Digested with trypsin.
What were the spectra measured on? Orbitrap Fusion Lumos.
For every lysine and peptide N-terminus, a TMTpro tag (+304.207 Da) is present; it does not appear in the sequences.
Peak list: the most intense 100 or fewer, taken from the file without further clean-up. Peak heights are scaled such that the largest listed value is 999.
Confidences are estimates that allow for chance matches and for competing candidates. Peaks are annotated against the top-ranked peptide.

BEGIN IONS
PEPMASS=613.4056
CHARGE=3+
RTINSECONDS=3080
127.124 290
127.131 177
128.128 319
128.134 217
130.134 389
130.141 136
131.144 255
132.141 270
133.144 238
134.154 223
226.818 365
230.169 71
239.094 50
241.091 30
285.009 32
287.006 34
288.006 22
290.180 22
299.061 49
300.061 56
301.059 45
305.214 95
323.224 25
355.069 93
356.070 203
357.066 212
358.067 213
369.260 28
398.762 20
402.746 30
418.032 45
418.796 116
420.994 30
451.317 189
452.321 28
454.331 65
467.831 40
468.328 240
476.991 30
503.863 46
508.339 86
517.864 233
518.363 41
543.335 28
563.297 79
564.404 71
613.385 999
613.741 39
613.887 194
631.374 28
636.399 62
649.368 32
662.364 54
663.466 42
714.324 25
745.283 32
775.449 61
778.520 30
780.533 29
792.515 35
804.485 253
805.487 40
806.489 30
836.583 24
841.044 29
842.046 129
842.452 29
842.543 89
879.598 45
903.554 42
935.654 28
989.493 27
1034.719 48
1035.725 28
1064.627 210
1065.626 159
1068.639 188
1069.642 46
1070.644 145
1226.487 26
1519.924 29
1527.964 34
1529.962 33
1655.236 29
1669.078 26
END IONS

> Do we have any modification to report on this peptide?
No reportable modification.

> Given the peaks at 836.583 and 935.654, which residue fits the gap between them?
Observed 99.071, residue mass 99.068, matched to valine (V).

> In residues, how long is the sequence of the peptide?
Its length is 9 residues.

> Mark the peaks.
[(451.317, "y1"), (508.339, "y2"), (636.399, "y3"), (804.485, "y5"), (402.746, "y5^2"), (903.554, "y6"), (369.260, "b1^2"), (836.583, "b2"), (418.796, "b2^2"), (935.654, "b3"), (468.328, "b3^2"), (1034.719, "b4"), (517.864, "b4^2"), (305.214, "cleaved tag"), (127.124, "reporter"), (127.131, "reporter"), (128.128, "reporter"), (128.134, "reporter"), (130.134, "reporter"), (130.141, "reporter"), (131.144, "reporter"), (132.141, "reporter"), (133.144, "reporter"), (134.154, "reporter"), (452.321, "y1 iso1"), (518.363, "b4^2 iso1"), (805.487, "y5 iso1"), (806.489, "y5 iso2"), (1035.725, "b4 iso1")]

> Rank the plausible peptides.
KVVVPAQGK (99%)